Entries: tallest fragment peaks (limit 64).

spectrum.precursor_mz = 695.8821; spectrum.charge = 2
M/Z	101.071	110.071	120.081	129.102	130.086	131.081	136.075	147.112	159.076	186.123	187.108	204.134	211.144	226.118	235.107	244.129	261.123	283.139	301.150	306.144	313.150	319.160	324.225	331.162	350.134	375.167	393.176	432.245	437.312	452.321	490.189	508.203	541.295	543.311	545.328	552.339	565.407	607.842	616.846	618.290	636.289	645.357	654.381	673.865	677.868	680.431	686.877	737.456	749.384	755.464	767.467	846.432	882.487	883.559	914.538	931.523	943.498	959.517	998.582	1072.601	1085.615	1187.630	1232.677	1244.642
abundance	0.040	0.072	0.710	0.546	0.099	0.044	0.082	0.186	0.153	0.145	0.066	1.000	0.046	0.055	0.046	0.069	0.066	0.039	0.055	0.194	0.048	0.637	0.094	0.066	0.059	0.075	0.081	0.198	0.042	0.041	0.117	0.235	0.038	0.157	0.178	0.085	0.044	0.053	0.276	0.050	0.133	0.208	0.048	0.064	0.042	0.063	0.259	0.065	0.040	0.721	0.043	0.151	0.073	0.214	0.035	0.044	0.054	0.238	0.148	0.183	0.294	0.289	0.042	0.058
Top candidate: TGFSDKPILIDGK
Estimated probability: 0.99
Mods: none
Formula: C63H103N15O20
Calculated mass: 1389.7504 Da
Observed mass: 1389.750 Da
Order not fixed by the main ion series: P7-I8
Assignments: 120.08: immonium F | 129.10: y1-H2O | 130.09: y1-NH3 | 131.08: a2 | 147.11: y1 | 159.08: b2 | 186.12: y2-H2O | 187.11: y2-NH3 | 204.13: y2 | 211.14: int. PI | 235.11: int. FS | 244.13: int. DK | 301.15: y3-H2O | 306.14: b3 | 313.15: int. SDK-H2O | 319.16: y3 | 324.23: int. PIL | 331.16: int. SDK | 350.13: int. FSD | 375.17: b4-H2O | 393.18: b4 | 432.25: y4 | 437.31: int. PILI | 452.32: int. KPIL | 490.19: b5-H2O | 508.20: b5 | 543.31: y10^2 | 545.33: y5 | 552.34: int. PILID | 607.84: y11-H2O^2 | 616.85: y11^2 | 618.29: b6-H2O | 645.36: y12^2 | 686.88: precursor-H2O^2 | 737.46: y7-H2O | 755.46: y7 | 846.43: b8 | 883.56: y8 | 931.52: a9 | 959.52: b9 | 998.58: y9 | 1072.60: b10 | 1085.62: y10 | 1187.63: b11 | 1232.68: y11 | 1244.64: b12

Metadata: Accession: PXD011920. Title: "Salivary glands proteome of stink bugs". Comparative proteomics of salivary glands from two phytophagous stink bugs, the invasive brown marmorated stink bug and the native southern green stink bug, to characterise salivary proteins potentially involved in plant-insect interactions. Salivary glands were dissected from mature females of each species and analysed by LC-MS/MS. Sample details: material: salivary glands (mature females); extract: soluble protein, trypsin digest. Protease used: trypsin. The mass spectrometer was Q Exactive Plus.